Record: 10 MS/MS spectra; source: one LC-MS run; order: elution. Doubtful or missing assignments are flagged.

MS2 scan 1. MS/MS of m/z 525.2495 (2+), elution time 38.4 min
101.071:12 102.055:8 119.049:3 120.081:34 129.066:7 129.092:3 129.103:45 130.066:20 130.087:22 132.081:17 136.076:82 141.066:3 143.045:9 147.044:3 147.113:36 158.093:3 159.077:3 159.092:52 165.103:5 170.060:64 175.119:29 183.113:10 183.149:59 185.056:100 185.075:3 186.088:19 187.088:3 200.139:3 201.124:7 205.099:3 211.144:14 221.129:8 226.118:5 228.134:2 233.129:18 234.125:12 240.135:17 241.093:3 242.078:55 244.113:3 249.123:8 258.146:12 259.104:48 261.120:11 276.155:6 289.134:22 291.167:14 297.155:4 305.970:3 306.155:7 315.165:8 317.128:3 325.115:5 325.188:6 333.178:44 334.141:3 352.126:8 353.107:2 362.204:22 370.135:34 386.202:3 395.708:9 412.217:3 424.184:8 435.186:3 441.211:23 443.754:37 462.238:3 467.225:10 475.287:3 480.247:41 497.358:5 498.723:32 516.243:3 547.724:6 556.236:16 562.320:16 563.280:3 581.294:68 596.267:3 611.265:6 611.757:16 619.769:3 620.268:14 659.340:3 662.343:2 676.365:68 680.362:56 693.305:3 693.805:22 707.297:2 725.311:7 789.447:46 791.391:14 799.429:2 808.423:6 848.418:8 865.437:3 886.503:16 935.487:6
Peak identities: y1 = 147.113 | y2 = 276.155 | y3 = 333.178 | y4 = 480.247 | y5 = 581.294 | y6 = 680.362 | y7 = 808.423 | y8 = 865.437 | b2 = 185.056 | b3 = 242.078 | b4 = 370.135 | y1-H2O = 129.103 | y1-NH3 = 130.087 | y2-H2O = 258.146 | y3-H2O = 315.165 | y4-H2O = 462.238 | y5-H2O = 563.280 | y7-NH3 = 791.391 | y7-H2O²⁺ = 395.708 | y8-NH3 = 848.418 | b4-H2O = 352.126 | b4-NH3 = 353.107 | prec-H2O²⁺ = 516.243 | int. FGE = 334.141 | int. GQVT = 386.202 | int. TFGE = 435.186 | immonium Q = 101.071 | immonium E = 102.055 | immonium F = 120.081
Peptide: SN(-17.03)GQVTFGEK (confidence 70%); else anything else (confidence 30%)

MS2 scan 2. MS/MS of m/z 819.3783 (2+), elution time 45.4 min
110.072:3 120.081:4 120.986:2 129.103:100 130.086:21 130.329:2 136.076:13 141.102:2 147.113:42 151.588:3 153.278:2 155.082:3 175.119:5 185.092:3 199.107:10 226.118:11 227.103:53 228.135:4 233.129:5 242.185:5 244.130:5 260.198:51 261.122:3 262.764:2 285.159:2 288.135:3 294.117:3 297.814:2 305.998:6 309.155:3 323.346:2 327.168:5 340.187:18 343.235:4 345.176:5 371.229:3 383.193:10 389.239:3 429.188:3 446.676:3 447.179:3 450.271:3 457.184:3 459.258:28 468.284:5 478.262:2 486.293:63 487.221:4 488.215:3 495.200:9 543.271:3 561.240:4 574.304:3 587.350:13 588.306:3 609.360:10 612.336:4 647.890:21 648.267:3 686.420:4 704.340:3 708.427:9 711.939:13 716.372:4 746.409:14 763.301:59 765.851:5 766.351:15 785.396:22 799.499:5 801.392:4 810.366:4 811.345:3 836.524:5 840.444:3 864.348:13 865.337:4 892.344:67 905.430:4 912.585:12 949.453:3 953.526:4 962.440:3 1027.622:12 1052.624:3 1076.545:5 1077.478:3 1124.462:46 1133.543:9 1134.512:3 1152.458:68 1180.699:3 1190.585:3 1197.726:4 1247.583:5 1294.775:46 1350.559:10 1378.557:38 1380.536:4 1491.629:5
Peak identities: y1 = 147.113 | y2 = 260.198 | y3 = 389.239 | y4 = 486.293 | y6 = 746.409 | b5 = 561.240 | b7 = 763.301 | b8 = 892.344 | b8²⁺ = 446.676 | b9²⁺ = 495.200 | b10 = 1152.458 | b12 = 1378.557 | b13 = 1491.629 | y1-H2O = 129.103 | y1-NH3 = 130.086 | y2-H2O = 242.185 | y3-H2O = 371.229 | y4-H2O = 468.284 | b3-NH3 = 294.117 | b4-NH3 = 457.184 | a8 = 864.348 | a10 = 1124.462 | a12 = 1350.559 | prec-H2O²⁺ = 810.366 | int. EP-CO = 199.107 | int. EP = 227.103 | int. PY-CO = 233.129 | int. PY = 261.122 | int. PEI = 340.187 | int. EPYP = 487.221 | immonium Y = 136.076
Peptide: RN(-17.03)GYSSDEPYPEIK (confidence 70%); else anything else (confidence 30%)

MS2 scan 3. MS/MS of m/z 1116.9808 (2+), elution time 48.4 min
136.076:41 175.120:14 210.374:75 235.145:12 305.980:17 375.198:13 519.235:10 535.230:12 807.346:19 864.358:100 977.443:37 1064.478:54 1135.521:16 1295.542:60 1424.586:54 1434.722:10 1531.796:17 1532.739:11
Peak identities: y1 = 175.120 | y3 = 375.198 | y4 = 535.230 | y7 = 807.346 | y8 = 864.358 | y9 = 977.443 | y10 = 1064.478 | y11 = 1135.521 | y12 = 1295.542 | y13 = 1424.586 | a2 = 235.145 | immonium Y = 136.076
Peptide: VYTGC(+57.02)NIEC(+57.02)ASLGGTNC(+57.02)AER via the M+1 peak (confidence 98%)
Theoretical neutral mass: 2230.9405 Da | Matched intensity: 76% | Source protein: Cytidine deaminase (cdd, Q182C5) | Residues: 37-56

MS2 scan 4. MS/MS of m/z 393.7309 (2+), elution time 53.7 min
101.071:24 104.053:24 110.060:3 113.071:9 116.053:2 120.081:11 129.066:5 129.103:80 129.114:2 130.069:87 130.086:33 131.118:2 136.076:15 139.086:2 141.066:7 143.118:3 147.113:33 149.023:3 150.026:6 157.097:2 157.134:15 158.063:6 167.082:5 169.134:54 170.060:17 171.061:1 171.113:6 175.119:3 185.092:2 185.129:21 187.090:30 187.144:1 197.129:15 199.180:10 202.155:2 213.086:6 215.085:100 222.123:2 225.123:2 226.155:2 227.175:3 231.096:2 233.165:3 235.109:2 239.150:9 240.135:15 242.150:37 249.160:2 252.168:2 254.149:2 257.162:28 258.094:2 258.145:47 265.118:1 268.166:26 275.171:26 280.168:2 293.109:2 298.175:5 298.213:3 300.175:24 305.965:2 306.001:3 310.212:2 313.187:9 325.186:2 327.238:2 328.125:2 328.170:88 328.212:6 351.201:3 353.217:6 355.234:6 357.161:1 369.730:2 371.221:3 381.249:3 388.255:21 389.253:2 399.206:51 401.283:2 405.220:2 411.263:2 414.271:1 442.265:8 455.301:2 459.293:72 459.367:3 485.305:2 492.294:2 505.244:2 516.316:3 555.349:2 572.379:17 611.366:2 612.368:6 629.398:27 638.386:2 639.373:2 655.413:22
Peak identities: y1 = 147.113 | y2 = 275.171 | y3 = 388.255 | y4 = 459.293 | y5 = 572.379 | y6 = 629.398 | b1 = 158.063 | b2 = 215.085 | b3 = 328.170 | b4 = 399.206 | y1-H2O = 129.103 | y1-NH3 = 130.086 | y2-H2O = 257.162 | y2-NH3 = 258.145 | y4-NH3 = 442.265 | y5-NH3 = 555.349 | y6-NH3 = 612.368 | a1 = 130.069 | a2 = 187.090 | a3 = 300.175 | int. GI-CO = 143.118 | int. IA-CO = 157.134 | int. GI = 171.113 | int. IA = 185.129 | int. LQ = 242.150 | int. IAL = 298.213 | int. ALQ = 313.187 | int. GIAL = 355.234 | immonium Q = 101.071 | immonium M = 104.053
Peptide: (+26.02)-MGIALQK (confidence 90%)
Theoretical neutral mass: 785.4469 Da | Matched intensity: 72% | Source protein: Elongation factor G (fusA, Q18CF4) | Residues: 421-427

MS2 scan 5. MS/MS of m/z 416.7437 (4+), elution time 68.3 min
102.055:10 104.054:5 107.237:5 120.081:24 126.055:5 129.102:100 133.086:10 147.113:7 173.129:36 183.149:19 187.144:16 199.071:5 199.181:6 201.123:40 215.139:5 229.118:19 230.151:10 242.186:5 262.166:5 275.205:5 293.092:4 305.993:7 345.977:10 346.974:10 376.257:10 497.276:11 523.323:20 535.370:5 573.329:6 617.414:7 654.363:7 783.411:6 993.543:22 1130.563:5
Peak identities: y1 = 147.113 | y2 = 275.205 | y3 = 376.257 | y4 = 523.323 | y4²⁺ = 262.166 | y5 = 654.363 | y6 = 783.411 | y8 = 993.543 | y8²⁺ = 497.276 | b2 = 229.118 | y1-H2O = 129.102 | a2 = 201.123 | immonium E = 102.055 | immonium M = 104.054 | immonium F = 120.081
Peptide: VESLIKPIEMFTKK via the M+1 peak (confidence 99%)
Theoretical neutral mass: 1661.9426 Da | Matched intensity: 62% | Source protein: Isochorismatase (CD630_14010, Q18BR6) | Residues: 53-66

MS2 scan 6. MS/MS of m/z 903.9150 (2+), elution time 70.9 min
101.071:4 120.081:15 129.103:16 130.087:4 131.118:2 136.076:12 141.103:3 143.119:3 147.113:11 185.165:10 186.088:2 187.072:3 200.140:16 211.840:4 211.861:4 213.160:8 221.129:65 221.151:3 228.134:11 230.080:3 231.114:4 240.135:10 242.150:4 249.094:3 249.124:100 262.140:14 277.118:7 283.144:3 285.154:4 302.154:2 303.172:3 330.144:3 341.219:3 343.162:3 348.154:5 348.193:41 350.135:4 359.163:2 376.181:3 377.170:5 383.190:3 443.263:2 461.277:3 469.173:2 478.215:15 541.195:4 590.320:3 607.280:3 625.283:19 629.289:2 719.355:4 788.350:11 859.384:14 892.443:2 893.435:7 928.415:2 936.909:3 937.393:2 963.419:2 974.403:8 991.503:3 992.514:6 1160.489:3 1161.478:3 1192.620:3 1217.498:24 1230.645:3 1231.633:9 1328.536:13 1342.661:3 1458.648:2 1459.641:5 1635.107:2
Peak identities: y1 = 147.113 | y2 = 262.140 | y3 = 377.170 | y4 = 478.215 | y5 = 625.283 | y6 = 788.350 | y7 = 859.384 | y8 = 974.403 | y10 = 1160.489 | y11 = 1217.498 | y13 = 1458.648 | b2 = 249.124 | b3 = 348.193 | b4 = 461.277 | y1-H2O = 129.103 | y1-NH3 = 130.087 | y5-H2O = 607.280 | y12-NH3 = 1328.536 | b2-H2O = 231.114 | b4-H2O = 443.263 | a2 = 221.129 | int. VL-CO = 185.165 | int. QG = 186.088 | int. GE = 187.072 | int. VL = 213.160 | int. LQ = 242.150 | int. VLQ = 341.219 | int. DAY = 350.135 | immonium Q = 101.071 | immonium F = 120.081 | immonium Y = 136.076 | y13 M+1 = 1459.641
Peptide: TFVLQGGEDAYFTDDK via the M+1 peak (confidence 95%)
Theoretical neutral mass: 1804.8156 Da | Matched intensity: 73% | Source protein: Biotin synthase (bioB1, Q185U5) | Residues: 114-129

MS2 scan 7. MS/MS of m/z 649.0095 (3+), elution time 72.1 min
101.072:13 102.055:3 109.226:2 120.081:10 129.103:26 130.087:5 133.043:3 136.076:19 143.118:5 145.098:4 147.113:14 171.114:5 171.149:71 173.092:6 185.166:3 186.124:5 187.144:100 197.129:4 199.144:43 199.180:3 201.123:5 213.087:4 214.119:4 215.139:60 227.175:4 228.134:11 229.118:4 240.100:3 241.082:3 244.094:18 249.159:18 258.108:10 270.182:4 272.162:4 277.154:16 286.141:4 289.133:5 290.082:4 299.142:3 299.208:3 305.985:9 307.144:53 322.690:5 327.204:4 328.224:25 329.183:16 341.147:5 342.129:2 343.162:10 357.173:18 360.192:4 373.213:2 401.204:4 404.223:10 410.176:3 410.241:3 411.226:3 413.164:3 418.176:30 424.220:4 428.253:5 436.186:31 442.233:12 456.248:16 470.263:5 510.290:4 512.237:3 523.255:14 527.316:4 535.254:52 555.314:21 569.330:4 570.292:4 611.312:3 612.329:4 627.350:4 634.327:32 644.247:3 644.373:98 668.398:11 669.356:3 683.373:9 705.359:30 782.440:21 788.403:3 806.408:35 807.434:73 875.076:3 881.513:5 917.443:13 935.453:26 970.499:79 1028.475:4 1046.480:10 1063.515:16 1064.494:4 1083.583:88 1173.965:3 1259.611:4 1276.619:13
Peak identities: y1 = 147.113 | y2 = 307.144 | y3 = 436.186 | y4 = 535.254 | y5 = 634.327 | y6 = 705.359 | y7 = 806.408 | y8 = 935.453 | y9 = 1063.515 | y12 = 1276.619 | b2 = 199.144 | b3 = 270.182 | b4 = 327.204 | b5 = 442.233 | b6 = 555.314 | b7 = 668.398 | b9 = 782.440 | b10 = 881.513 | y1-H2O = 129.103 | y1-NH3 = 130.087 | y2-H2O = 289.133 | y3-H2O = 418.176 | y7-H2O = 788.403 | y8-H2O = 917.443 | y9-NH3 = 1046.480 | y9-H2O²⁺ = 523.255 | b5-H2O = 424.220 | a2 = 171.149 | a4 = 299.208 | a6 = 527.316 | int. GGV = 214.119 | int. VAG = 228.134 | int. AGD = 244.094 | int. TAV = 272.162 | int. GDI = 286.141 | int. VAGD = 343.162 | int. ETAV = 401.204 | immonium Q = 101.072 | immonium E = 102.055 | immonium C(cam) = 133.043
Peptide: VVAGDIIGGVQETAVVEC(+57.02)K via the M+1 peak (confidence 99%)
Theoretical neutral mass: 1943.0034 Da | Matched intensity: 45% | Source protein: V-type ATP synthase alpha chain (atpA, Q184E7) | Residues: 129-147

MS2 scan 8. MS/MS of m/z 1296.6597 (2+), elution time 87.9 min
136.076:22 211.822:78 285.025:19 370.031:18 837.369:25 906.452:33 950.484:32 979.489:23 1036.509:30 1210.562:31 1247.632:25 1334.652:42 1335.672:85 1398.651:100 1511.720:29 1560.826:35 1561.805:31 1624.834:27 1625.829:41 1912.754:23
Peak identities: y9 = 979.489 | y10 = 1036.509 | y12 = 1210.562 | y14 = 1398.651 | y15 = 1511.720 | y16 = 1624.834 | y14-CH4SO = 1334.652 | y16-CH4SO = 1560.826 | b7-NH3 = 837.369 | immonium Y = 136.076 | y16 M+1 = 1625.829
Peptide: LFYTNNTILLSTSSGTGLM(+15.99)EGSIR via the M+1 peak (confidence 85%); else anything else (confidence 15%)
Theoretical neutral mass: 2590.2949 Da | Matched intensity: 54% | Source protein: Serine-pyruvate aminotransferase (CD630_09940, Q18AJ4) | Residues: 47-70

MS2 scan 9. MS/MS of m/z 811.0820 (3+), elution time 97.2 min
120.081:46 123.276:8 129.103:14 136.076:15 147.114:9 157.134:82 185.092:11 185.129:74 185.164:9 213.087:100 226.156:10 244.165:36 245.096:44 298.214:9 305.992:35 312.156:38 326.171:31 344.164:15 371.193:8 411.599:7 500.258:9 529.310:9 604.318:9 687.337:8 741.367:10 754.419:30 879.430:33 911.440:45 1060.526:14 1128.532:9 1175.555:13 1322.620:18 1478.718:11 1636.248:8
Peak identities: y1 = 147.114 | y2 = 244.165 | y5 = 604.318 | y6 = 741.367 | y6²⁺ = 371.193 | y9 = 1060.526 | y10 = 1175.555 | y11 = 1322.620 | y13 = 1478.718 | y16²⁺ = 911.440 | b2 = 185.129 | b3 = 298.214 | y1-H2O = 129.103 | y2-H2O = 226.156 | a2 = 157.134 | int. PD-CO = 185.092 | int. PD = 213.087 | int. PM(+15.99) = 245.096 | int. PDV = 312.156 | int. LPD = 326.171 | int. VPM(+15.99) = 344.164 | int. PM(+15.99)VGV = 500.258 | immonium F = 120.081
Peptide: AILPDVPM(+15.99)VGVFDTAFHQTMPK via the M+1 peak (confidence 99%)
Theoretical neutral mass: 2429.2123 Da | Matched intensity: 79% | Source protein: Acetate kinase (ackA, Q18B36) | Residues: 137-158

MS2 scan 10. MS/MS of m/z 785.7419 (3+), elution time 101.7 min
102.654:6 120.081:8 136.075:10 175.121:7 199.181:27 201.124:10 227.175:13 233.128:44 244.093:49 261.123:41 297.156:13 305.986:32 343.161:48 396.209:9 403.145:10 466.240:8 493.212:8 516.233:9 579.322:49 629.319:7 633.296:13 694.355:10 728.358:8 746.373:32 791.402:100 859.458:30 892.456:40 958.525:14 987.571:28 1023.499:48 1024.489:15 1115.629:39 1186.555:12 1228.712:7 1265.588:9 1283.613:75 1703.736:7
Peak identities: y1 = 175.121 | y4 = 466.240 | y5 = 579.322 | y6 = 694.355 | y7 = 791.402 | y7²⁺ = 396.209 | y8 = 892.456 | y9 = 1023.499 | y10 = 1186.555 | y11 = 1283.613 | b2 = 227.175 | b7 = 746.373 | b8 = 859.458 | b9 = 958.525 | y11-H2O = 1265.588 | y11-H2O²⁺ = 633.296 | b7-H2O = 728.358 | a2 = 199.181 | int. PY-CO = 233.128 | int. PY = 261.123 | int. PYMT = 493.212 | immonium F = 120.081 | immonium Y = 136.075
Peptide: ILADEGFIVLPYMTPDLYAGR via the M+1 peak (confidence 99%)
Theoretical neutral mass: 2353.2028 Da | Matched intensity: 69% | Source protein: Thiazole synthase (thiG, Q186R1) | Residues: 119-139

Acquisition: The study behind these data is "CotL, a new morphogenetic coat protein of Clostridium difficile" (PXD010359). Derived from Clostridioides difficile 630. Spore protein pellets in 8 M urea/100 mM NH4HCO3, sonicated, reduced (TCEP), alkylated (iodoacetamide), digested with Lys-C then trypsin, C18 desalted; nLC-1000 coupled to Q Exactive HF, DDA. Conditions of this sample: strain: 630; material: spores; extract: total spore proteins, urea 8 M. The digest was prepared with trypsin. How were the spectra acquired? On Q Exactive HF, using HCD.